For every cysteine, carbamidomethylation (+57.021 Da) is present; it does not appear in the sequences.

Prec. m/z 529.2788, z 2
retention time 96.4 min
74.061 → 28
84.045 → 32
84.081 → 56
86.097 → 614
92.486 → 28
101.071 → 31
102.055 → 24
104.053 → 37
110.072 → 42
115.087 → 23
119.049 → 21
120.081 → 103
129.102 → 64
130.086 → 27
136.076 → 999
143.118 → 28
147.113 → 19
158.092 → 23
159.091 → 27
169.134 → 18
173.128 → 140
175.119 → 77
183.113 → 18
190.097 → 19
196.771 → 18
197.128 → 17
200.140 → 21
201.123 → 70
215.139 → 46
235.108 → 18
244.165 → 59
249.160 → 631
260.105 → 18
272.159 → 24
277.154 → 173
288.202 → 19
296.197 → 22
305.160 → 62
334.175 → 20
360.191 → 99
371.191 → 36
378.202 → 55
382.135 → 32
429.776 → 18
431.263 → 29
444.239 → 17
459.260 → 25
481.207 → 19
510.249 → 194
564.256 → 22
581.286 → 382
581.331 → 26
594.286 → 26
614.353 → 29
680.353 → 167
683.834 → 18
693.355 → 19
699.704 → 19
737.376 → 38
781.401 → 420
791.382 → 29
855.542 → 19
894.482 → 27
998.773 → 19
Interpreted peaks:
- 175.119: y1 +R
- 510.249: y4 +GMF
- 581.286: y5 +A
- 680.353: y6 +V
- 781.401: y7 +T
- 894.482: y8 +L
- 277.154: b2 +YL
- 378.202: b3 +T
- 158.092: y1-NH3
- 305.160: y2-NH3
- 564.256: y5-NH3
- 360.191: b3-H2O
- 459.260: b4-H2O
- 249.160: a2
- 173.128: TV-CO internal
- 183.113: TV-H2O internal
- 197.128: LT-H2O internal
- 201.123: TV internal
- 215.139: LT internal
- 260.105: AGM internal
- 272.159: TVA internal
- 74.061: immonium T
- 86.097: immonium L/I
- 104.053: immonium M
- 120.081: immonium F
- 136.076: immonium Y
Rank 1: YLTVAGMFR - very strong
PTMs: none; Monoisotopic mass: 1056.5426 Da; Precursor error: +0.4 ppm; Matched intensity: 81%; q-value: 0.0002; Protein match: Tubulin beta chain (TUB, E6ZF69); Taxon: Dicentrarchus labrax
Likely interfering peptide: EDHVLVYIQELPK (3+), giving y1 147.113, y2 244.165, b3 382.135, b4 481.207, b5 594.286, y5 614.353, b6 693.355

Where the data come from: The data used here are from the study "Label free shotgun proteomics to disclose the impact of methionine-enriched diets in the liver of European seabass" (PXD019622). The sample was taken from Dicentrarchus labrax. Experimental condition: material: liver; time: 85 days of feeding. Digestion was done with trypsin. The mass spectrometer was Q Exactive.